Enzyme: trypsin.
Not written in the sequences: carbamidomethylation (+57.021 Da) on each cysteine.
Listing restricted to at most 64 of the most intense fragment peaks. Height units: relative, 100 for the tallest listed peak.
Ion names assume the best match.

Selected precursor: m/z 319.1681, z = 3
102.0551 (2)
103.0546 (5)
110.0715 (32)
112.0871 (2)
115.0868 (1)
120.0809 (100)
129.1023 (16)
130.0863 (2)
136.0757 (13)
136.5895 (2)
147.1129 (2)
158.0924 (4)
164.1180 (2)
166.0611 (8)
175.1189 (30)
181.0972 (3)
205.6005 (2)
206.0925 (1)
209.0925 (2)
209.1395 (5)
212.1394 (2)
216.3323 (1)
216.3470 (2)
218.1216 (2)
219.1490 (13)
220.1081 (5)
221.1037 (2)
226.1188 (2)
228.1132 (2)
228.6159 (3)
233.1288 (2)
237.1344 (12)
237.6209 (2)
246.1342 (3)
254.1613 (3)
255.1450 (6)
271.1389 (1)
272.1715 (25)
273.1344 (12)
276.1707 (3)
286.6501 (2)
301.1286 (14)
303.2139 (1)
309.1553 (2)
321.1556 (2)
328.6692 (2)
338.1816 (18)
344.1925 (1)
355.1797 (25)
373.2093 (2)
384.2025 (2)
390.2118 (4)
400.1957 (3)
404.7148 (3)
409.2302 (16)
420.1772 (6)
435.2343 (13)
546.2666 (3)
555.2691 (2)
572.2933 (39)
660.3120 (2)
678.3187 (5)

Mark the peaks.
175.1189 y1 +R, 272.1715 y2 +P, 136.5895 y2++, 409.2302 y3 +H, 572.2933 y4 +Y, 286.6501 y4++, 355.1797 y5++ +H, 404.7148 y6++ +V, 384.2025 b3 +FVH, 158.0924 y1-NH3, 254.1613 y2-H2O, 255.1450 y2-NH3, 555.2691 y4-NH3, 219.1490 a2, 209.1395 internal VH-CO, 237.1344 internal VH, 273.1344 internal HY-CO, 301.1286 internal HY, 400.1957 internal VHY, 110.0715 imm(H), 112.0871 imm(R-NH3), 120.0809 imm(F), 136.0757 imm(Y)

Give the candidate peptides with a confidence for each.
{"FVHYHPR": "high, 99%"}

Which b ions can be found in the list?
b3.